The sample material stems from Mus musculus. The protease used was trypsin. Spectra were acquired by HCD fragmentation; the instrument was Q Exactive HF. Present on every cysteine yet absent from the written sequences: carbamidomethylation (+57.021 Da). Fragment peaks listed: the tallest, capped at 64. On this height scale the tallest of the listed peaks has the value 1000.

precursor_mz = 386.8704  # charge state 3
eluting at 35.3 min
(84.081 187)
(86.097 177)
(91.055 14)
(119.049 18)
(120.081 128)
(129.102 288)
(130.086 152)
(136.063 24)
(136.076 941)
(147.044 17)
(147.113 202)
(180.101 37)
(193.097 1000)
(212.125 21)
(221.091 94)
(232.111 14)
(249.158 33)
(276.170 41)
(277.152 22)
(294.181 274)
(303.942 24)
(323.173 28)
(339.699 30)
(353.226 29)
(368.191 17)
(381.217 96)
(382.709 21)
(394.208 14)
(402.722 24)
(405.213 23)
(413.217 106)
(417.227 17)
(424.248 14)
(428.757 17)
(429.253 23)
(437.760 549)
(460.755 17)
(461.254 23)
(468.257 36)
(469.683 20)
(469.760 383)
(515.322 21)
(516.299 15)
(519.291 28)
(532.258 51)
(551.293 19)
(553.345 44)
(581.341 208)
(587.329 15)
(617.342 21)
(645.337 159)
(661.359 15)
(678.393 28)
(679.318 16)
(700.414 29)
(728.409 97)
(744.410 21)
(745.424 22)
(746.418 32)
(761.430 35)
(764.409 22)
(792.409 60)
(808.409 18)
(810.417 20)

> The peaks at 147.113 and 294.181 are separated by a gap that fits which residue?
For a gap of 147.068, the match is phenylalanine (F), with residue mass 147.068.

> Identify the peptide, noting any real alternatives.
GYLM(+15.99)RVEFK [99%]

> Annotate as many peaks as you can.
147.113 = y1; 294.181 = y2; 678.393 = y5; 339.699 = y5(2+); 413.217 = y6(2+); 469.760 = y7(2+); 551.293 = y8(2+); 221.091 = b2; 129.102 = y1-H2O; 130.086 = y1-NH3; 276.170 = y2-H2O; 277.152 = y2-NH3; 405.213 = y3-H2O; 761.430 = y6-CH4SO; 808.409 = y6-NH3; 381.217 = y6-CH4SO(2+); 437.760 = y7-CH4SO(2+); 460.755 = y7-H2O(2+); 519.291 = y8-CH4SO(2+); 193.097 = a2; 417.227 = internal LM(+15.99)R; 516.299 = internal LM(+15.99)RV; 532.258 = internal M(+15.99)RVE; 84.081 = K-NH3 immonium; 86.097 = L/I immonium; 120.081 = F immonium; 136.076 = Y immonium

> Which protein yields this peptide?
Myosin-4 (Myh4, Q5SX39), residues 798 to 806 (other genes whose proteins hold it: 1).

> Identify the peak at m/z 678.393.
m/z 678.393, ion y5, the last 5 residues (RVEFK), charge 1+.